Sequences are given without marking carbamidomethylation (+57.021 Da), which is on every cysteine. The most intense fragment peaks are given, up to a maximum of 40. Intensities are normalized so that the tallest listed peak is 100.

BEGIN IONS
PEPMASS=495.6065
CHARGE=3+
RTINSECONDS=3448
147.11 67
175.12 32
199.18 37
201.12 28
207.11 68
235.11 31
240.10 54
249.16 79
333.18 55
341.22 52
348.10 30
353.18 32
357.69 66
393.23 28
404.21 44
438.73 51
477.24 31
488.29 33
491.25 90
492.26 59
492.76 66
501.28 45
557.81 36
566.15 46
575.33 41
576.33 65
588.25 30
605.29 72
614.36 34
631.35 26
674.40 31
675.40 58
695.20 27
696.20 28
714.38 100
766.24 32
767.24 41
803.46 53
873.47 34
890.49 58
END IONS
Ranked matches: {"EQLIQELQEARK": "99%"}
Chemical formula: C63H109N19O22; Theoretical neutral mass: 1483.7995 Da; Mass error: -1.2 ppm; Matched intensity: 24%; Protein: GRIP1 associated protein 1 (GRIPAP1, A0A3Q1N3E6); Location: 454-465; Organism: Bos taurus
Fragment annotation: 147.11 y1 | 492.76 y8-NH3++ | 492.26 y8-H2O++ | 240.10 b2-H2O | 501.28 y8++ | 557.81 y9++ | 873.47 y7 | 614.36 y10++ | 353.18 b3-H2O | 631.35 y5

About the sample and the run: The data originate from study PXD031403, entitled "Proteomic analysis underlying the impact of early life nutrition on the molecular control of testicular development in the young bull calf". The origin of the sample is Bos taurus. Conditions of this sample: material: testes parenchyma. Proteolysis: trypsin. Note that the data were acquired on Q Exactive with HCD fragmentation.